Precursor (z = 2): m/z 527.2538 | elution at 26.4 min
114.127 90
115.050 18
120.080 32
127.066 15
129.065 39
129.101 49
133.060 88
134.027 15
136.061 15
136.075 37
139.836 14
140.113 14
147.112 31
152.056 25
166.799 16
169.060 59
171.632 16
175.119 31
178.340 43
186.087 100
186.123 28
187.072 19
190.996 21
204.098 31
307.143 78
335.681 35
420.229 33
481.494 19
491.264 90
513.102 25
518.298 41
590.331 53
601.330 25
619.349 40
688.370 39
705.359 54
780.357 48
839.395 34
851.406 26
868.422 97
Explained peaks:
147.112  y1 +K
307.143  y2 +C[Carbamidomethyl]
420.229  y3 +L
491.264  y4 +A
590.331  y5 +V
705.359  y6 +D
868.422  y7 +Y
186.087  b2 +GQ
129.101  y1-H2O
169.060  b2-NH3
136.075  Y immonium
Peptide: GQYDVALC[Carbamidomethyl]K
Reliability: 99%
Chemical formula: C45H72N12O15S
Calculated mass: 1052.4961 Da
Intensity explained: 43%
Bonds covered: 7 of 8
Stretches of unproven order: G1-Q2

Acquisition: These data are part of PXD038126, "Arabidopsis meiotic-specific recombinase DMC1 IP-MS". The sample derives from Arabidopsis thaliana. Anti-FLAG immunoprecipitation; reduction with DTT, acrylamide alkylation, FASP trypsin digestion; nanoLC (EASY-nLC 1200, C18) coupled to Orbitrap Fusion Lumos, HCD data-dependent MS/MS; Proteome Discoverer/Mascot search with lysine ubiquitination. Experimental condition: treatment: anti-FLAG immunoprecipitation. Proteins were cut into peptides with trypsin. The measurements used Orbitrap Fusion Lumos as the mass spectrometer and HCD for fragmentation.